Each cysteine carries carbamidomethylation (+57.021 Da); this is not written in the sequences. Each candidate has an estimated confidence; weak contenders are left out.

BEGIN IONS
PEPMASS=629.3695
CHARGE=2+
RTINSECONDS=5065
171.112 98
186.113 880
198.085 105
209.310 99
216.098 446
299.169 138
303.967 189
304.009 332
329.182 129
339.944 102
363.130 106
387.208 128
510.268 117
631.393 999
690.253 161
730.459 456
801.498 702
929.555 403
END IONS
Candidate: SAGLQAVPIVFR
Reliability: high
PTMs: none; Formula: C58H96N16O15; Monoisotopic mass: 1256.7241 Da; Explained intensity: 64%; Bond coverage: 5 of 11; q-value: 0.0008; Taxon: Danio rerio; Cleavage: one end was not made by the enzyme; Order not shown by the fragments: S1-G3, P8-R12
Peaks accounted for:
y5: 631.393
y7: 801.498
y6: 730.459
b3: 216.098
y8: 929.555
int GLQ: 299.169
b4: 329.182
b6-H2O: 510.268
b3-H2O: 198.085
int GL: 171.112

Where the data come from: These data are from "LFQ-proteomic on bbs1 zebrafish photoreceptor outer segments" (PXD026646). Organism: Danio rerio. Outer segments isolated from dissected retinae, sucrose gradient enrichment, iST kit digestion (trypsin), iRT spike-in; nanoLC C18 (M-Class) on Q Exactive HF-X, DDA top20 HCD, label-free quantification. Sample details: material: photoreceptor outer segments (retina); genotype: wild type sibling; time: adult, 5 months; extract: sucrose gradient enriched outer segments. Enzyme: trypsin. Which fragmentation method? HCD.